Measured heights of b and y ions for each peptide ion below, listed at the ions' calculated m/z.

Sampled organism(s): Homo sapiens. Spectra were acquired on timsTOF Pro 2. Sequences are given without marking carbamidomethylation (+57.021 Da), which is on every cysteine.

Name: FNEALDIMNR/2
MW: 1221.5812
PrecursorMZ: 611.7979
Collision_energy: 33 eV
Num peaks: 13
262.119 204 b2
289.162 173 y2
391.161 335 b3
420.202 532 y3
462.198 277 b4
533.286 363 y4
575.282 118 b5
648.313 999 y5
761.397 878 y6
803.393 35 b7
832.435 349 y7
961.477 408 y8
1075.520 152 y9

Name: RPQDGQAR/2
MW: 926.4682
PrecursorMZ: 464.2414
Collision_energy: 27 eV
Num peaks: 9
254.161 494 b2
431.236 735 y4
497.247 999 b4
546.263 115 y5
554.268 425 b5
674.322 115 y6
682.327 344 b6
753.364 287 b7
771.374 310 y7

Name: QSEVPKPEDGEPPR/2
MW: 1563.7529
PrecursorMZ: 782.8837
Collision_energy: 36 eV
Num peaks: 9
345.140 311 b3
369.224 999 y3
444.209 955 b4
555.289 733 y5
669.357 266 b6
670.315 222 y6
896.411 577 y8
1121.559 999 y10
1220.627 488 y11

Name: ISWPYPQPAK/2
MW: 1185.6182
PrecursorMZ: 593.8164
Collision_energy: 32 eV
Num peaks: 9
315.203 651 y3
443.261 258 y4
484.255 264 b4
540.314 999 y5
703.377 297 y6
800.430 877 y7
969.483 129 b8
986.509 206 y8
1073.542 393 y9

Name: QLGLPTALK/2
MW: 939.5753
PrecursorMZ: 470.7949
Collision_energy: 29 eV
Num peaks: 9
260.197 52 y2
299.171 209 b3
331.234 200 y3
432.282 348 y4
529.334 999 y5
642.419 117 y6
681.393 182 b7
699.440 573 y7
812.524 278 y8